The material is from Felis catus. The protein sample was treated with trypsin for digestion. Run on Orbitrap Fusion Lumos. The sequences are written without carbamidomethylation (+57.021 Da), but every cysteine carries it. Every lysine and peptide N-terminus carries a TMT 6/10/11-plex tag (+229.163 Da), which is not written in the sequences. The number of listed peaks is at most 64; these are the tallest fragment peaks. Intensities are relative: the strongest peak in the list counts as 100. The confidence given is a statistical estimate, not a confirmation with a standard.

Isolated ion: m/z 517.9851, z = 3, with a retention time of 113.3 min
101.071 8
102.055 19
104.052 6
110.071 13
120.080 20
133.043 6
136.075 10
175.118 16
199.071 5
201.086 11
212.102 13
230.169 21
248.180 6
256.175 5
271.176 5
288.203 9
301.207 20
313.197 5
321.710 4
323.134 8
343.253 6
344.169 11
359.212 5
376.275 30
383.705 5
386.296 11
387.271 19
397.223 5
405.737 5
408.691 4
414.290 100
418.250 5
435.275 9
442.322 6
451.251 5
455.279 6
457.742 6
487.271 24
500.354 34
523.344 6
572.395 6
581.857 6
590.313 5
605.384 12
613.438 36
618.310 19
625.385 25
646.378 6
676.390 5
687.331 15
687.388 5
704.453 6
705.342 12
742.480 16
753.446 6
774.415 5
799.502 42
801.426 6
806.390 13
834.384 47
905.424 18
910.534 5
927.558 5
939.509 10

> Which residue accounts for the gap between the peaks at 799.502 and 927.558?
Here the gap is 128.056, a match for glutamine (Q) with its residue mass of 128.059.

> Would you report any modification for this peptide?
No reportable modification.

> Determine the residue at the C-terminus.
Arginine, i.e. R.

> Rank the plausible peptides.
AIPNQGEILVIR (prob. 99%)

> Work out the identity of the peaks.
101.071 immonium Q, 102.055 immonium E, 175.118 y1, 212.102 internal-PN, 230.169 whole tag, 271.176 y2-NH3, 288.203 y2, 301.207 b1, 386.296 a2, 387.271 y3, 414.290 b2, 455.279 y8-H2O^2+, 500.354 y4, 613.438 y5, 625.385 b4, 742.480 y6, 753.446 b5, 799.502 y7, 910.534 y8-NH3, 927.558 y8, 939.509 b7

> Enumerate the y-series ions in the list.
y1, y2, y3, y4, y5, y6, y7 and y8.

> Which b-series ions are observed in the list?
b1, b2, b4, b5 and b7.